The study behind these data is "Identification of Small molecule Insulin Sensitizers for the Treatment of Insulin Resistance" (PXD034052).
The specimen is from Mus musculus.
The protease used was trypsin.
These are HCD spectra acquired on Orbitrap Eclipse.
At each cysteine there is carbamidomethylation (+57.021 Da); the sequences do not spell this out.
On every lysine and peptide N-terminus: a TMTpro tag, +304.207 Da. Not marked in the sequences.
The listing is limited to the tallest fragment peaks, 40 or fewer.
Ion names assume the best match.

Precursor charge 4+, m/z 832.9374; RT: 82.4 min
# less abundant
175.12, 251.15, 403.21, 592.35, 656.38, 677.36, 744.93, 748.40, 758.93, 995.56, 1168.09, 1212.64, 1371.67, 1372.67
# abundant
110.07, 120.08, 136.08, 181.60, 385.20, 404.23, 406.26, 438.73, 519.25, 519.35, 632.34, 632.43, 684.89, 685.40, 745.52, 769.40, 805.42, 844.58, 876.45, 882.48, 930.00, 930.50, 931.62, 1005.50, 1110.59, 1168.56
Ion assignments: b3 at 632.43, y6 at 769.40, immonium H at 110.07, y3 at 404.23, y5 at 632.34, b4 at 745.52, b14^2 isotope at 930.50, y7 at 882.48, b10^2 isotope at 685.40, y4 at 519.25, b5 at 844.58, b2 at 519.35, b6 at 931.62, b14^2 at 930.00, b10^2 at 684.89, immonium F at 120.08, y9 at 1110.59, y6^2 at 385.20, b1 at 406.26, int(IH) at 251.15, y11 isotope at 1372.67, y1 at 175.12, b8^2 at 592.35, y8 at 995.56, y11 at 1371.67, b9^2 at 656.38
Candidate: TLLIVSHDQGFLDDVCTDIIHLDTQR - confident, 99%
Error: +3.3 ppm | Intensity explained: 70% | Source protein: ATP-binding cassette sub-family F member 1 (Abcf1, Q6P542) | Position in protein: 492-517 | Organism: Mus musculus | Observed mass: 3327.720 Da | Order not fixed by the main ion series: H7-D8, F11-D14, C16-T17, T24-Q25